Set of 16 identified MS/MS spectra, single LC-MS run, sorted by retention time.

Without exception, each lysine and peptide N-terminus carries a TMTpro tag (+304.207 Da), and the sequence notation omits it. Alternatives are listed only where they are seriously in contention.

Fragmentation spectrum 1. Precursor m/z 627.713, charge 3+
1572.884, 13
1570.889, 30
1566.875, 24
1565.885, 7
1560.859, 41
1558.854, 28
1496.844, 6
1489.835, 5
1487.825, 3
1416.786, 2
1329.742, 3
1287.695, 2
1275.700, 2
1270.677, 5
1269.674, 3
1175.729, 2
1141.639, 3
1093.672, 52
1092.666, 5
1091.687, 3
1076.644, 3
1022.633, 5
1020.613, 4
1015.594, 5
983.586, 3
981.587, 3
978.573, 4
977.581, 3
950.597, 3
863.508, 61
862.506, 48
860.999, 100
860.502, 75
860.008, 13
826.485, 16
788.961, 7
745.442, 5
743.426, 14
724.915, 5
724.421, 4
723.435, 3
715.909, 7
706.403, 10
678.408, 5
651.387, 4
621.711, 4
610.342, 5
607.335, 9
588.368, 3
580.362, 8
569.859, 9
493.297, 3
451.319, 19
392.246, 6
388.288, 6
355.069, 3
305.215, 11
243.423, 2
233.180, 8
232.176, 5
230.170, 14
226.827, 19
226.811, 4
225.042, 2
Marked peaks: whole tag at 305.22, b1 at 392.25, y1 at 451.32, b2 at 493.30, b5++ at 569.86, y2 at 580.36, y4++ at 588.37, b3 at 607.34, parent-H2O+++ at 621.71, b6++ at 651.39, a4 at 678.41, b4 at 706.40, b7++ at 715.91, y3 at 743.43, y7++ at 745.44, y4 at 1175.73
Hits:
1. STNVKYEK, probability 0.90
Bond coverage: 7 of 7; From protein: Putative exported protein (Bd3088, Q6MIR2)

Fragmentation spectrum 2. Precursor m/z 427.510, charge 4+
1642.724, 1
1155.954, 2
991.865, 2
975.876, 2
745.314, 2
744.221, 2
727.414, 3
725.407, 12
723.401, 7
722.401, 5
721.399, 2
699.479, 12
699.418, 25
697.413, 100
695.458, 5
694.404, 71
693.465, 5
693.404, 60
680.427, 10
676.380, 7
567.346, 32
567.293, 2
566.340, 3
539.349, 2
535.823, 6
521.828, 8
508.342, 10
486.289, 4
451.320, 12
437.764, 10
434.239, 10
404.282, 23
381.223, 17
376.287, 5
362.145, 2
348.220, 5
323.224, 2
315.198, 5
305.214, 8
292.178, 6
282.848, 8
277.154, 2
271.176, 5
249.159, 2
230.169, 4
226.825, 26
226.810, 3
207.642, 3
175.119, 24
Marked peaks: b4+++ at 292.18, whole tag at 305.21, b3++ at 381.22, b4++ at 437.76, y1 at 451.32, b5++ at 486.29, y2 at 508.34, b6++ at 535.82
Hits:
1. HYRIPVEGK, probability 0.90
Bond coverage: 6 of 8; From protein: Bifunctional protein FolD (folD, Q6MI74)

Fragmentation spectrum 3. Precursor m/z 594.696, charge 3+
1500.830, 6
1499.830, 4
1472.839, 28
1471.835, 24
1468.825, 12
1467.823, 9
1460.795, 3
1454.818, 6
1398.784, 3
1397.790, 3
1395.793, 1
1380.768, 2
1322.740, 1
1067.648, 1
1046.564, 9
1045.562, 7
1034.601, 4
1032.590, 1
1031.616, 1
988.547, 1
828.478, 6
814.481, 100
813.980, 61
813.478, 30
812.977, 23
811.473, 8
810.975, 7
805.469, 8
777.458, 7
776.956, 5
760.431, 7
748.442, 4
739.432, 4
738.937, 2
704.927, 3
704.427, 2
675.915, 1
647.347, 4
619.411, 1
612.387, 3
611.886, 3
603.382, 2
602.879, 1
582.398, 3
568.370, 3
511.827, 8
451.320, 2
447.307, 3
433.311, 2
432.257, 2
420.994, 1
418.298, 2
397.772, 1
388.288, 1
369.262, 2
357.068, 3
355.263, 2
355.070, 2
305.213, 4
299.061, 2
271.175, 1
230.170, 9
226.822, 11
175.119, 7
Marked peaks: y1 at 175.12, y2-NH3 at 271.18, whole tag at 305.21, b1++ at 369.26, b2++ at 397.77, y4 at 432.26, b3++ at 447.31, b4++ at 511.83, b5++ at 568.37, b6-H2O++ at 602.88, b6-H2O++ M+1 at 603.38, b6++ at 611.89, b6++ M+1 at 612.39, y6 at 647.35, b7++ at 675.92, b8++ at 704.43, b8++ M+1 at 704.93, b9-H2O++ at 738.94, b9-NH3++ at 739.43, y7 at 760.43, y9 at 988.55, y10 at 1045.56, y10 M+1 at 1046.56
Hits:
1. KGVELSQGSLR, probability 0.90
Bond coverage: 9 of 10; From protein: Bdellovibrio beta-sandwich domain-containing protein (Bd1046, Q6MP22)

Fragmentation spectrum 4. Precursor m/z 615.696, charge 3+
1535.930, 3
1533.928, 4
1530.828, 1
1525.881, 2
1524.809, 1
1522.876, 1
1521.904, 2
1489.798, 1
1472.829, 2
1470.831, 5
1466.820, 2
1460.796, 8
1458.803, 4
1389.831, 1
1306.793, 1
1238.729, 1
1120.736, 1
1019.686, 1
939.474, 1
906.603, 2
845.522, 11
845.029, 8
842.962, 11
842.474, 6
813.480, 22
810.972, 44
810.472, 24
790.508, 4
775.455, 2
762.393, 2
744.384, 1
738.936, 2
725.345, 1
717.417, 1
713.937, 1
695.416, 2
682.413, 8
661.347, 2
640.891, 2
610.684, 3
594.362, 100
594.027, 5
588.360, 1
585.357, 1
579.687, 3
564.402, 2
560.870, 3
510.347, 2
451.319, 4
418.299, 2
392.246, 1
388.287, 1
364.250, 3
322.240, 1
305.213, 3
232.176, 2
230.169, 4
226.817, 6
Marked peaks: whole tag at 305.21, a1 at 364.25, b1 at 392.25, y6++ at 510.35, y7++ at 560.87, parent-CH4SO+++ at 594.36, b4-CH4SO at 661.35, b4 at 725.35, b5-CH4SO at 762.39, y4-NH3 at 790.51, y5 at 906.60, b6 at 939.47, y6 at 1019.69, y7 at 1120.74, y9 at 1306.79, y10-CH4SO at 1389.83
Hits:
1. SM(ox)GETLVSLKR, probability 0.90
Bond coverage: 5 of 10; From protein: Putative septation protein SpoVG (spoVG, Q6MJH6)

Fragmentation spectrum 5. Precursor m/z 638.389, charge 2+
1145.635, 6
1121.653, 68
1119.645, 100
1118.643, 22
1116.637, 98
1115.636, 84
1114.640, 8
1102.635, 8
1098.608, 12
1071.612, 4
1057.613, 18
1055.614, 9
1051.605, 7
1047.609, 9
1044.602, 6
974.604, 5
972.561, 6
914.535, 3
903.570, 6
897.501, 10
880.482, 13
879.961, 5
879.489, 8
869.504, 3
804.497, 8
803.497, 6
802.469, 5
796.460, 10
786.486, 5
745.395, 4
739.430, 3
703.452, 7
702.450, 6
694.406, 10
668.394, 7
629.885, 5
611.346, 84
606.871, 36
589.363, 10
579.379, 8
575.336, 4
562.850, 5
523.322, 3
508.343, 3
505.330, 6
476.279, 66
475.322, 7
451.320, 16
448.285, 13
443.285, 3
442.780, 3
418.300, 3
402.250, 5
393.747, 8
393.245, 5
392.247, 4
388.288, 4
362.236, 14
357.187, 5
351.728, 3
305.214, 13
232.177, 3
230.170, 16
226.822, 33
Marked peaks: whole tag at 305.21, y3-NH3 at 357.19, b1 at 362.24, b2 at 475.32, b3 at 589.36, parent-NH3++ at 629.89, b4 at 702.45, b5 at 803.50, y8 at 914.54
Hits:
1. GLNLTVAQR, probability 0.90
Bond coverage: 5 of 8; From protein: ABC-type transporter with fused ATP-binding and permease domain (Bd2542, Q6MK69)

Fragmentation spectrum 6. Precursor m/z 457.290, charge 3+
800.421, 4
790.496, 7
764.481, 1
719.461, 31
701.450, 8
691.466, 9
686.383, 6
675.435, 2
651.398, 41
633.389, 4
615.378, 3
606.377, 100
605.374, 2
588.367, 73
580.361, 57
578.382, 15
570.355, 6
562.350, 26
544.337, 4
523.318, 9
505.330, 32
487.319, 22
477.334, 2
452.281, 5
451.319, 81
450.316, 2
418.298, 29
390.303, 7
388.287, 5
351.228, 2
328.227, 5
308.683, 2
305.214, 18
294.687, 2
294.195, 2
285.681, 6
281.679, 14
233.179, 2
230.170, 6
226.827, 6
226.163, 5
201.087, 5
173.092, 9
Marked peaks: AE-CO internal at 173.09, AE internal at 201.09, y1++ at 226.16, y2-H2O++ at 281.68, whole tag at 305.21, a1 at 390.30, b1 at 418.30, y1 at 451.32, a2 at 477.33, b2-H2O at 487.32, b2 at 505.33, y2-H2O at 562.35, a3 at 578.38, y2 at 580.36, b3-H2O at 588.37, b3 at 606.38, y3-H2O at 633.39, y3 at 651.40, a4 at 691.47, b4-H2O at 701.45, b4 at 719.46, y4 at 764.48, b5 at 790.50
Hits:
1. LSTLAEK, probability 0.99
Bond coverage: 6 of 6; From protein: Aspartate--tRNA(Asp/Asn) ligase (aspS, Q6MI59)

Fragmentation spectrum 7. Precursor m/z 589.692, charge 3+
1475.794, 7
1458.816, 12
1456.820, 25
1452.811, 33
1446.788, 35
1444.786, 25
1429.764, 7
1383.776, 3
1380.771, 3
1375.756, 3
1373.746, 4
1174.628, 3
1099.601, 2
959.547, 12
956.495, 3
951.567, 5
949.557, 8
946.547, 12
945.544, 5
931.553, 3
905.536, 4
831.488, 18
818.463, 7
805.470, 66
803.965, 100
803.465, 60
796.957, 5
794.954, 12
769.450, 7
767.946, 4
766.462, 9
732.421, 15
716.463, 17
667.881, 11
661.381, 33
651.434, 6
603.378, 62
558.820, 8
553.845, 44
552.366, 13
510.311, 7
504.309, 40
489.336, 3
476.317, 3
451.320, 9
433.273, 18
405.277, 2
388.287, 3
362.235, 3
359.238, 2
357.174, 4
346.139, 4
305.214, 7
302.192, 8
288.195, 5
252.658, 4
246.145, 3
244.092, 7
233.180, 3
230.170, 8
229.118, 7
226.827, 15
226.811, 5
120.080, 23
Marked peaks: whole tag at 305.21, b1 at 362.24, a2 at 405.28, b2 at 433.27, y1 at 451.32, y2 at 552.37, y7++ at 553.85, b8++ at 558.82, y3 at 651.43, b4 at 661.38, b5 at 732.42, y4 at 766.46, y5-NH3 at 905.54, b8-NH3 at 1099.60
Hits:
1. GALDALRDVTK, probability 0.99
Bond coverage: 8 of 10; From protein: Fused isobutyryl-CoA mutase (icmF, Q6MLZ8)

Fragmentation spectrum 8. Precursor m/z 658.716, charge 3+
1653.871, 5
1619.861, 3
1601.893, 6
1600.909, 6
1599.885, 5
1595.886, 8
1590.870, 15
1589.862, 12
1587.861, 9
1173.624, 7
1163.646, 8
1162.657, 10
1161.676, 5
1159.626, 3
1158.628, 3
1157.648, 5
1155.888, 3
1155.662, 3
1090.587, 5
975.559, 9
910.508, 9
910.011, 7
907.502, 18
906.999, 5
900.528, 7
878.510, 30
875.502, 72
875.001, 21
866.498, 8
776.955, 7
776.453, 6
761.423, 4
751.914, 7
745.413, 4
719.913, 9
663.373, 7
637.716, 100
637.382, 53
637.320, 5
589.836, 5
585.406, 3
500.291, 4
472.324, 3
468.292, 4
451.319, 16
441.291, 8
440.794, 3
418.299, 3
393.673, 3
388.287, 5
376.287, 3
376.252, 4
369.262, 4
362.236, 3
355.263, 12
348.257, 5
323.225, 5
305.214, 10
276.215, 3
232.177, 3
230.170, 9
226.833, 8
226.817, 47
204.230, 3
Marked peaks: whole tag at 305.21, b1++ at 369.26, y4 at 472.32, b3++ at 500.29, y5 at 585.41, parent-CH4SO+++ at 637.38, parent-CH4SO+++ M+1 at 637.72, b7++ at 751.91, b10++ at 900.53, y8 at 975.56, y9 at 1090.59, y10-CH4SO at 1173.62
Hits:
1. KM(ox)DENFLLIAR, probability 0.90
Bond coverage: 6 of 10; From protein: Methylisocitrate lyase (Bd2502, Q6MKA5)

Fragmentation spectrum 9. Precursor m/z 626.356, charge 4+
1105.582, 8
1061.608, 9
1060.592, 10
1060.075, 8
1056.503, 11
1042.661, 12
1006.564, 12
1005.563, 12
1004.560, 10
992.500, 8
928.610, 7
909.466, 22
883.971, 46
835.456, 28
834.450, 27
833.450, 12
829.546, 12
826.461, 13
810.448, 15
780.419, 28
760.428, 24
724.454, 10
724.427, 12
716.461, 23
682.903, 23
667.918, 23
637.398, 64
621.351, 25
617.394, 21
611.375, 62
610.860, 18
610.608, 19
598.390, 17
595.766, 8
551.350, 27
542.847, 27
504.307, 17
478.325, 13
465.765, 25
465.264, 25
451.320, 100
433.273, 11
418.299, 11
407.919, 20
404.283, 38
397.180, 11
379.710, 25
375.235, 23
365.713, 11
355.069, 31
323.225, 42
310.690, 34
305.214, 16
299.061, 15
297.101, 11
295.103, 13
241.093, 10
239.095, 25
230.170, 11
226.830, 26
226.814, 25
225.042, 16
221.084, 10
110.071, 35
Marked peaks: immonium H at 110.07, whole tag at 305.21, y2-NH3++ at 310.69, b1 at 433.27, y1 at 451.32, b2 at 504.31, b3 at 617.39, y2 at 637.40, b11++ at 682.90, b4 at 716.46, b12-H2O++ at 724.43, b13-NH3++ at 760.43, b14++ at 826.46, b5 at 829.55, b15++ at 883.97, b6 at 928.61, b7 at 1042.66
Hits:
1. QALVLVNHGGATADDVWK, probability 0.99
Bond coverage: 12 of 17; From protein: UDP-N-acetylenolpyruvoylglucosamine reductase (murB, P61433)

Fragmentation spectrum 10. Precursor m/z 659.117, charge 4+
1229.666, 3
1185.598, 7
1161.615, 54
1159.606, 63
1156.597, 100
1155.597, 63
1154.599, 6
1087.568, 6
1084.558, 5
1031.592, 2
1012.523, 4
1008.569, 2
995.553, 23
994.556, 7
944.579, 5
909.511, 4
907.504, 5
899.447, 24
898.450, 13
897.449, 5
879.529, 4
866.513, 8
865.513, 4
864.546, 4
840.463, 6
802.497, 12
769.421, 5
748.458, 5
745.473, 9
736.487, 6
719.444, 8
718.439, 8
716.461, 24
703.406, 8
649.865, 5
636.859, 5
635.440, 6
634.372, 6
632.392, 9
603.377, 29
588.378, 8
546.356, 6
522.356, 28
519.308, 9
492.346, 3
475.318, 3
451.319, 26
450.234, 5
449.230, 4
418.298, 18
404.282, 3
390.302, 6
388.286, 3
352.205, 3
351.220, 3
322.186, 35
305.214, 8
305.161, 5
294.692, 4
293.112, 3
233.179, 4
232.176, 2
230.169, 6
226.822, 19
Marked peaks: whole tag at 305.21, a1 at 390.30, b1 at 418.30, y1 at 451.32, b2 at 475.32, y2 at 522.36, b3 at 603.38, y3 at 635.44, b4 at 716.46, y4 at 736.49, y5 at 864.55, b5 at 879.53, b6 at 1008.57
Hits:
1. IGQIYEGTTNM(ox)QLQTIAK, probability 0.99
Bond coverage: 11 of 17; From protein: Short/branched chain specific acyl-CoA dehydrogenase, mitochondrial (Bd1973, Q6MLN4)

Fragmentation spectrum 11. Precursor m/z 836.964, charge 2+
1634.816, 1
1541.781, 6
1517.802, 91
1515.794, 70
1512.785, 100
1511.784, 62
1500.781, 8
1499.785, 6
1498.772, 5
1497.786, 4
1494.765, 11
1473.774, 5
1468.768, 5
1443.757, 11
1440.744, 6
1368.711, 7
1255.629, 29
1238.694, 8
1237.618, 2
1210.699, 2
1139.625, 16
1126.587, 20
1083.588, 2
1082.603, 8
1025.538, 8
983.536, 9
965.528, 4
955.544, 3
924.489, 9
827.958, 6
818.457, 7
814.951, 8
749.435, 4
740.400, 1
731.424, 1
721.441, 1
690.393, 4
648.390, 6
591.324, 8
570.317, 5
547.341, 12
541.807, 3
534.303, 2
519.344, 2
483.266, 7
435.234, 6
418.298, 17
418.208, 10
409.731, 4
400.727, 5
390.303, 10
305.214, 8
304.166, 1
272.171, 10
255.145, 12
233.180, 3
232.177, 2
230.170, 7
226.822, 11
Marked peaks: y2-NH3 at 255.15, y2 at 272.17, FVG internal at 304.17, whole tag at 305.21, a1 at 390.30, y3-NH3 at 418.21, b1 at 418.30, y3 at 435.23, a2 at 519.34, y4 at 534.30, b2 at 547.34, y5 at 591.32, b3 at 648.39, y6 at 690.39, a4 at 721.44, b4-H2O at 731.42, b4 at 749.44, b5-H2O at 818.46, parent-H2O++ at 827.96, y8 at 924.49, a6 at 955.54, b6-H2O at 965.53, b6 at 983.54, y9 at 1025.54, b7 at 1082.60, y10 at 1126.59, b8 at 1139.63, a9 at 1210.70, y11-H2O at 1237.62, b9 at 1238.69, y11 at 1255.63
Hits:
1. LETTSFVGVYPR, probability 0.99
Bond coverage: 9 of 11; From protein: Uncharacterized protein (Bd2726, Q6MJP4)

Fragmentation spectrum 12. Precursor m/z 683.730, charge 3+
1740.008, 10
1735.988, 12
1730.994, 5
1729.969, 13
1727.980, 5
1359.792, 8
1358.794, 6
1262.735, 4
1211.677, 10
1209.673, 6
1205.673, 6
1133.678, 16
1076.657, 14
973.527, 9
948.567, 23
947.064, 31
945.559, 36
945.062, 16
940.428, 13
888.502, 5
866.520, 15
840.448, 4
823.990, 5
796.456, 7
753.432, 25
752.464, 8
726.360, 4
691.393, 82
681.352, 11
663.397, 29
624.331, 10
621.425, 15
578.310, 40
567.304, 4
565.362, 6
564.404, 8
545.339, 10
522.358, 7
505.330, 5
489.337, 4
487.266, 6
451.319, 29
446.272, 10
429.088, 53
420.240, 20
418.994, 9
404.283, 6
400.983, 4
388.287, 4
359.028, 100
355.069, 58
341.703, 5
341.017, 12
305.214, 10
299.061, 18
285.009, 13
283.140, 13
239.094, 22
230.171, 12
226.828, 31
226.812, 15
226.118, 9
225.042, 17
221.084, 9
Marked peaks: PQG internal at 283.14, whole tag at 305.21, y6++ at 341.70, b1 at 420.24, y4 at 446.27, y5 at 545.34, b3 at 578.31, a4 at 663.40, b4 at 691.39, y7 at 753.43, y8 at 866.52, b7 at 973.53, y10 at 1076.66, y11 at 1133.68, y13 at 1358.79, y13 M+1 at 1359.79
Hits:
1. DTGLPQGPLIAHVIASR, probability 0.99
Bond coverage: 10 of 16; From protein: Uncharacterized protein (Bd2680, Q6MJT8)

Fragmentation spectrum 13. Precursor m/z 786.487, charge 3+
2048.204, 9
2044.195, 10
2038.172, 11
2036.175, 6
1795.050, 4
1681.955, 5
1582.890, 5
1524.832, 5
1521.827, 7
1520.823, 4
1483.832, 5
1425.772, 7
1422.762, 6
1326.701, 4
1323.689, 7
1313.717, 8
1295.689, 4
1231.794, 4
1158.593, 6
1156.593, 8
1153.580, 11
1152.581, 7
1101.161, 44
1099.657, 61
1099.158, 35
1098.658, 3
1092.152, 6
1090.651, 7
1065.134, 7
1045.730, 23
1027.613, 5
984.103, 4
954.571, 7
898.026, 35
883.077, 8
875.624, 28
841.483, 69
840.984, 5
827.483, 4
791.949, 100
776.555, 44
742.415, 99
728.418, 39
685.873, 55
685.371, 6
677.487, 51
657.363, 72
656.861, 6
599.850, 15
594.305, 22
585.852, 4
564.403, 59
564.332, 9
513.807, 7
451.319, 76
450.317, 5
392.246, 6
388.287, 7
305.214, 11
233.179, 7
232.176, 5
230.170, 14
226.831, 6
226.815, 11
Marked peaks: whole tag at 305.21, b1 at 392.25, y1 at 451.32, b4++ at 513.81, b5++ at 564.33, y2 at 564.40, b3 at 594.31, b6++ at 599.85, y3 at 677.49, y4 at 776.56, b11++ at 840.98, y5 at 875.62, y7 at 1045.73
Hits:
1. SSDKTANGIVVLIK, probability 0.99
Bond coverage: 11 of 13; From protein: Large ribosomal subunit protein bL25 (rplY, Q6MJR4)

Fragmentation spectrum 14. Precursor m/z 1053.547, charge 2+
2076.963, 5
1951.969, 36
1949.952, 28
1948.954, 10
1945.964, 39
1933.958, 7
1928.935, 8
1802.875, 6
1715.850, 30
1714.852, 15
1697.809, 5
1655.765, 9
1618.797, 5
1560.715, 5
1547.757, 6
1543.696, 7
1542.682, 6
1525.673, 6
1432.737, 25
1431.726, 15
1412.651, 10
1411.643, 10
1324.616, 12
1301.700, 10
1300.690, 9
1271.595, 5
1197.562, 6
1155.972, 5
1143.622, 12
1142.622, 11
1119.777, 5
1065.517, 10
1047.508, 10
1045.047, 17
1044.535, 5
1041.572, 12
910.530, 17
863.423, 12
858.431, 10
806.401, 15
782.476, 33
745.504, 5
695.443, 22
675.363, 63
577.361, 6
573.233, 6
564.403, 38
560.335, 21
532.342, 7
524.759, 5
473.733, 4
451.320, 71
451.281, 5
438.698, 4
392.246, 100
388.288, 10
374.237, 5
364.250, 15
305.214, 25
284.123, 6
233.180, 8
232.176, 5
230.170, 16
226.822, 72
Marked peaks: PAD internal at 284.12, whole tag at 305.21, a1 at 364.25, b1 at 392.25, y1 at 451.32, a3 at 532.34, b3 at 560.34, y2 at 564.40, PADMGT internal at 573.23, b4 at 675.36, y3 at 695.44, y4 at 782.48, b5 at 806.40, b6 at 863.42, y5 at 910.53, y6 at 1041.57, parent-H2O++ at 1044.54, b8-H2O at 1047.51, b8 at 1065.52, y7 at 1142.62, y7 M+1 at 1143.62, y9 at 1300.69, y9 M+1 at 1301.70, b10 at 1324.62, b11 at 1411.64, b11 M+1 at 1412.65, y10 at 1431.73, y10 M+1 at 1432.74, b12-NH3 at 1525.67, b12 at 1542.68, b12 M+1 at 1543.70, b13 at 1655.77, y13-NH3 at 1697.81, y13 at 1714.85, y13 M+1 at 1715.85
Hits:
1. SPADMGTTMQSMLK, probability 0.99
Bond coverage: 12 of 13; From protein: Succinate--CoA ligase [ADP-forming] subunit alpha (sucD, Q6MGW0)

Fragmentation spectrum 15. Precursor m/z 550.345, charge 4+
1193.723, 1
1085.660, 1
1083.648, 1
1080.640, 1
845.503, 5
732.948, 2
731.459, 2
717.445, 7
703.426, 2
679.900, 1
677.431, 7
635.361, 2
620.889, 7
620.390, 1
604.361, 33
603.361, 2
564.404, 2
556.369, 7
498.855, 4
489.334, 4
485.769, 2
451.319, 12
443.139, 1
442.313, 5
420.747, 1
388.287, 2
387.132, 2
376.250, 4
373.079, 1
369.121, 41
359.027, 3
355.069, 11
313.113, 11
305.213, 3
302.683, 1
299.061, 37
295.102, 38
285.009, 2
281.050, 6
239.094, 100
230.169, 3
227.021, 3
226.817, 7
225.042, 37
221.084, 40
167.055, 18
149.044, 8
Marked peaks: whole tag at 305.21, b1 at 376.25, y2++ at 442.31, y1 at 451.32, b2 at 489.33, y3++ at 498.86, y4++ at 556.37, b3 at 604.36, y5++ at 620.89, y6++ at 677.43, b4 at 717.45, y7-NH3++ at 732.95, b5 at 845.50
Hits:
1. AIDIQLEDLKK, probability 0.99
Bond coverage: 10 of 10; From protein: Phosphate-specific transport system accessory protein PhoU (phoU, Q6MP49)

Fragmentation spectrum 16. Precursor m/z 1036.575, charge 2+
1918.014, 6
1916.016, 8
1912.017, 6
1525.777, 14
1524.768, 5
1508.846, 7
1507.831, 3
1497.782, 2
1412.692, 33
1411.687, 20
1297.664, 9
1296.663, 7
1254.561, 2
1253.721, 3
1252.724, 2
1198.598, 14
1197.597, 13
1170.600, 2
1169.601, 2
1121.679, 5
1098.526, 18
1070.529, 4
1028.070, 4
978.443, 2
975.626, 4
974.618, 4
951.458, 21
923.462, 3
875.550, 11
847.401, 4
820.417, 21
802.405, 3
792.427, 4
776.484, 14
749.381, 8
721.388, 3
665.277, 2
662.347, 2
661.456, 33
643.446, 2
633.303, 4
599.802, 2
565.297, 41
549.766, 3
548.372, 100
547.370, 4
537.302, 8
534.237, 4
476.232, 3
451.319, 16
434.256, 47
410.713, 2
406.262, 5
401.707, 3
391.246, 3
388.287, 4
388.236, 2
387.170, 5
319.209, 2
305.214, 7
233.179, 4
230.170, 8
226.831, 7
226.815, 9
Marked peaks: whole tag at 305.21, MPSA internal at 387.17, a1 at 406.26, b1 at 434.26, y1 at 451.32, PSAMF internal at 534.24, a2 at 537.30, y2 at 548.37, b2 at 565.30, PSAMFV internal at 633.30, y3-H2O at 643.45, y3 at 661.46, b3 at 662.35, a4 at 721.39, b4 at 749.38, y4 at 776.48, a5 at 792.43, b5-H2O at 802.41, b5 at 820.42, y5 at 875.55, a6 at 923.46, b6 at 951.46, y6 at 974.62, y6 M+1 at 975.63, a7 at 1070.53, b7 at 1098.53, y7 at 1121.68, a8 at 1169.60, a8 M+1 at 1170.60, b8 at 1197.60, b8 M+1 at 1198.60, y8 at 1252.72, y8 M+1 at 1253.72, b9 at 1296.66, b9 M+1 at 1297.66, b10 at 1411.69, b10 M+1 at 1412.69, b11 at 1524.77
Hits:
1. EMPSAMFVVDLPK, probability 0.99
Bond coverage: 12 of 12; From protein: Small ribosomal subunit protein uS2 (rpsB, Q6MGY6)

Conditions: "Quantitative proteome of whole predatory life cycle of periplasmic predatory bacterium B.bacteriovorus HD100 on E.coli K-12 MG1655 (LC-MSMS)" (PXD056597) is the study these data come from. The sample analysed here came from Bdellovibrio bacteriovorus HD100. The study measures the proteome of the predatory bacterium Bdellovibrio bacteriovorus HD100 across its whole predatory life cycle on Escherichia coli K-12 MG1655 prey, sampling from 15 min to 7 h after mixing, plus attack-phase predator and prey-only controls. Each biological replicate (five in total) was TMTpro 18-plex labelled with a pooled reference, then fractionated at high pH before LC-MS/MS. Sample details: strain: HD100 and K-12 MG1655; material: cell pellet; genotype: wild type; medium: Ca/HEPES buffer. Proteins were subjected to digestion with trypsin. Tandem mass spectra were obtained on Orbitrap Fusion Lumos.